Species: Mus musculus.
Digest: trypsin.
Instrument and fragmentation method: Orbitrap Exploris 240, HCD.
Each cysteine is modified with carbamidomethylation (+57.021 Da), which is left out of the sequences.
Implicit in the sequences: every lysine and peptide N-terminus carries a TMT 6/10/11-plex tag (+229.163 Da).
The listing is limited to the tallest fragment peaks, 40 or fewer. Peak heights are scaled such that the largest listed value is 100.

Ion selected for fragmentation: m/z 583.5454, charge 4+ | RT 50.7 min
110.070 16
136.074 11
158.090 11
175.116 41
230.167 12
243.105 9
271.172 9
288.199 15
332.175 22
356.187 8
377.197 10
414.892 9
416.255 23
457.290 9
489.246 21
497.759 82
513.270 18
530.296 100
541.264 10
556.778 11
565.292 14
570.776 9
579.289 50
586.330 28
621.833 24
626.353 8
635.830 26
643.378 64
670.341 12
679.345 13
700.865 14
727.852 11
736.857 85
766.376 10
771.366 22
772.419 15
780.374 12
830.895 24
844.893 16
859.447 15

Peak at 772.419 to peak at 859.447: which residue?
A residue mass of 87.032, that of serine (S), matches the observed gap of 87.028.

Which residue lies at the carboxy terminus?
Arginine (R).

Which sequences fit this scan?
GLGEHRDYLSDSELNQLR [99%]

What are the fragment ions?
  530.30 y4
  736.86 b11^2+
  497.76 b7^2+
  643.38 y5
  579.29 b8^2+
  175.12 y1
  586.33 b4
  635.83 b9^2+
  416.26 y3
  771.37 b12-18^2+
  332.18 b7^3+
  489.25 b7-17^2+
  513.27 y4-17
  844.89 b13^2+
  110.07 imm(H)
  772.42 y6
  288.20 y2
  859.45 y7
  679.35 b10^2+
  780.37 b12^2+
  230.17 tag ion
  670.34 b10-18^2+
  136.07 imm(Y)
  727.85 b11-18^2+
  158.09 y1-17
  243.11 NQ internal
  570.78 b8-17^2+
  271.17 y2-17
  457.29 b3
  356.19 LNQ internal
  626.35 y5-17

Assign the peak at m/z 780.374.
Identity of m/z 780.374: b12^2+ - the first 12 residues (GLGEHRDYLSDS), charge 2+.

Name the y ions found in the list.
y1, y2, y3, y4, y5, y6 and y7.